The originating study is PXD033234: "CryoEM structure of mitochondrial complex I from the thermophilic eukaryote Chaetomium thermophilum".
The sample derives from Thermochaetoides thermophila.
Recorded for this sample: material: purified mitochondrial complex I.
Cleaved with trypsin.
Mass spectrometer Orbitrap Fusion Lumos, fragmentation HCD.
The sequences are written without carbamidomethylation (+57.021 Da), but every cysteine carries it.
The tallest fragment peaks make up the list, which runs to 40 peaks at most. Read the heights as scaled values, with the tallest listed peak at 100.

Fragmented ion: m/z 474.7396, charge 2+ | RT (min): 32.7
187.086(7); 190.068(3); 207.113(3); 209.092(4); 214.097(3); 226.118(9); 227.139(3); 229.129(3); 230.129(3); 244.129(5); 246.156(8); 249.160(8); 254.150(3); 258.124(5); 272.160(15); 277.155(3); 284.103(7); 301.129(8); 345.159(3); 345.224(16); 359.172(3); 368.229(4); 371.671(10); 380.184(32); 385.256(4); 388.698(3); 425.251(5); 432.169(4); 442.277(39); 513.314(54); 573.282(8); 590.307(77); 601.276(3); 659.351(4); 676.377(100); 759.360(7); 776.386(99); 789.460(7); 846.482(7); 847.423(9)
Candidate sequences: {"TAWNMVAR": "almost certain"}
Mods: none
Chemical formula: C41H65N13O11S
Precursor error: -0.1 ppm
Intensity explained: 48%
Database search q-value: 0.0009
Source protein: AAA+ ATPase domain-containing protein (CTHT_0001590, G0RZ38)
Location: 703-710
Protein's organism: Chaetomium thermophilum
Ion assignments: 229.129 = y2-NH3; 230.129 = AW-CO internal; 246.156 = y2; 258.124 = AW internal; 301.129 = WN internal; 345.159 = NMV internal; 345.224 = y3; 359.172 = b3; 380.184 = y6-NH3 2+; 388.698 = y6 2+; 432.169 = WNM internal; 573.282 = y5-NH3; 590.307 = y5; 759.360 = y6-NH3; 776.386 = y6; 847.423 = y7